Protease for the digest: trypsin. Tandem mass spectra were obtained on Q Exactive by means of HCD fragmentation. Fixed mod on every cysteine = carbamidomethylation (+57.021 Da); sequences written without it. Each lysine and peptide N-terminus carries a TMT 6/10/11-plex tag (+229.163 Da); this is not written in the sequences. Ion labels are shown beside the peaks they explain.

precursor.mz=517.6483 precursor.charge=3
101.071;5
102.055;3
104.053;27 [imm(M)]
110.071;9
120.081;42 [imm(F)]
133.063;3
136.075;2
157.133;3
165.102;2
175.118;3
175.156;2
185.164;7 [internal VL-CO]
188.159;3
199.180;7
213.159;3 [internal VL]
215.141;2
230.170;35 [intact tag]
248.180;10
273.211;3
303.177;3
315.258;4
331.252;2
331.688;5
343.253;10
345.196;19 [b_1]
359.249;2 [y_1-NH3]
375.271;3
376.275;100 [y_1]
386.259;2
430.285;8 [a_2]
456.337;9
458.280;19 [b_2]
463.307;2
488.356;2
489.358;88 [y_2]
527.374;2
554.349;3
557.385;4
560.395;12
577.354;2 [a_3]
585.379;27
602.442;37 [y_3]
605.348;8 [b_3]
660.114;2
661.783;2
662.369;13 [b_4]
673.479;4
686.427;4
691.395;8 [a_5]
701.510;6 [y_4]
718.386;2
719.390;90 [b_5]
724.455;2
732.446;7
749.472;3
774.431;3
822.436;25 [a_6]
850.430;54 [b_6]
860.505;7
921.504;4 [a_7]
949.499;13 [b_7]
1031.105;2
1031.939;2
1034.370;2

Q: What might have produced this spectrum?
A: DIFGGMVLLK [secure, 99%]

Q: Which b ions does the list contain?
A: b1, b2, b3, b4, b5, b6 and b7.

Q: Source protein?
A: Long-chain fatty acid transport protein 4 (Slc27a4, Q91VE0), residues 52 to 61.

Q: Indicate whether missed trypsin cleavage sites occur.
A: It has none.